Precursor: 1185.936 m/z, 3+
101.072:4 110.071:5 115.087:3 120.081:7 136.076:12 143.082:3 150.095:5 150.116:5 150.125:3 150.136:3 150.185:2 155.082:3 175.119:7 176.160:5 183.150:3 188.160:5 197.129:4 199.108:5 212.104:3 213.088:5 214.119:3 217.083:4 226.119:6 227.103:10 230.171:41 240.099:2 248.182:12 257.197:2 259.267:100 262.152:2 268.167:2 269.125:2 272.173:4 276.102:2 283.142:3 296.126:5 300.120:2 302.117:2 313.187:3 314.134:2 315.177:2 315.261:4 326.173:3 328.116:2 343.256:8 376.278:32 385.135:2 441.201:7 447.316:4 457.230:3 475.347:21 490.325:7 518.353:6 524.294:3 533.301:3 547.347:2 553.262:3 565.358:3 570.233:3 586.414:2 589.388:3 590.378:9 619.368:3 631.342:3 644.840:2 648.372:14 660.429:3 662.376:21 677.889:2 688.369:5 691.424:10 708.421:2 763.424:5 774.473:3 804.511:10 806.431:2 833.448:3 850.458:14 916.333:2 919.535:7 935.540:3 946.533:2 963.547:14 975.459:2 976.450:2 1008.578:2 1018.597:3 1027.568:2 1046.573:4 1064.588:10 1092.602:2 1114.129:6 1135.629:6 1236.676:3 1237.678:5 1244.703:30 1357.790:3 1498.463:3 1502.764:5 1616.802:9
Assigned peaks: 376.278 [y1 +K[+229.1629]], 447.316 [y2 +A], 518.353 [y3 +A], 589.388 [y4 +A], 660.429 [y5 +A], 774.473 [y6 +N], 1008.578 [y8 +SF], 648.372 [b3 +[+229.1629]-RFN[+0.9840]], 644.840 [b9^2+], 1502.764 [b11 +VD], 1616.802 [b13 +GG], 631.342 [b3-NH3], 120.081 [F immonium], 136.076 [Y immonium], 230.171 [intact tag]
Sequence: [+229.1629]-RFN[+0.9840]ASFAYTVDGGPLGELEYESFNAAAAK[+229.1629] selected as M+1
Confidence: 0.85
Modified residues: a TMT 6/10/11-plex tag on the N-terminus, deamidation on N3 and a TMT 6/10/11-plex tag on K29
Bonds covered: 11 of 28
Source protein: Peptidase T (pepT, P55179)
Protein positions: 189-217
Measured neutral mass: 3554.786 Da (M+1 peak)
Order not shown by the fragments: R1-N3, A4-T9, V10-D11, P14-E21, S22-F23

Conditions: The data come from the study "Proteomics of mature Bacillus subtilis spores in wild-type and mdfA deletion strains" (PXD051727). The biological material was derived from Bacillus subtilis PY79. Protein cleavage by trypsin. Measurements were performed with Orbitrap Fusion as the instrument.